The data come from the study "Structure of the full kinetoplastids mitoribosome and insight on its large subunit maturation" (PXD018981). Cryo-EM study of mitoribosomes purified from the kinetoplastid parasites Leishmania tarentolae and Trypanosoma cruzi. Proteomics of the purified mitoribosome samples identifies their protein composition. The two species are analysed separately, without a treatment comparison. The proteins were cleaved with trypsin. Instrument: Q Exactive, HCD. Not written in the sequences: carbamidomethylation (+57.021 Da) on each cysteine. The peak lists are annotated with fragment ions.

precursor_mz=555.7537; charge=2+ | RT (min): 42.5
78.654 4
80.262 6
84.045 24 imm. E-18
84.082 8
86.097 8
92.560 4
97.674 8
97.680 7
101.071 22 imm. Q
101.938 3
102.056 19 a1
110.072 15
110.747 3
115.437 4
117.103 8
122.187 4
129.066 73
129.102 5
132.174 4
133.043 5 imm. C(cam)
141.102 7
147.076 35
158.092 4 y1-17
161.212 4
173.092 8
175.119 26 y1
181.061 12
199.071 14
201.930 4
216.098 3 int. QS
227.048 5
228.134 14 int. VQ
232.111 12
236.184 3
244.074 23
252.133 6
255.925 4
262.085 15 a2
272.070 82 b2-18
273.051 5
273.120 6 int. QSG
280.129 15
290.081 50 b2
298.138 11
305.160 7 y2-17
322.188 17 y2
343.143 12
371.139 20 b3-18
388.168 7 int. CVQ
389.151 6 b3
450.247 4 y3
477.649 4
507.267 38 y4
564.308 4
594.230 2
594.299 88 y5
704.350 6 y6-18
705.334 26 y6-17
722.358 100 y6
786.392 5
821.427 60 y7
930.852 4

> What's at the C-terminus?
R (arginine).

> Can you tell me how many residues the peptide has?
Peptide length = 9 residues.

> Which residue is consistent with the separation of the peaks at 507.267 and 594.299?
Observed difference: 87.032. Matching residue: serine (S). Residue mass: 87.032.

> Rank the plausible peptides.
- ECVQSGQFR, 99%

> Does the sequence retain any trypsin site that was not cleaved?
No missed sites.

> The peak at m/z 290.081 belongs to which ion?
m/z 290.081 is labelled b2, which refers to the first 2 residues (EC), charge 1+.

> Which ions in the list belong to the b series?
b2 and b3.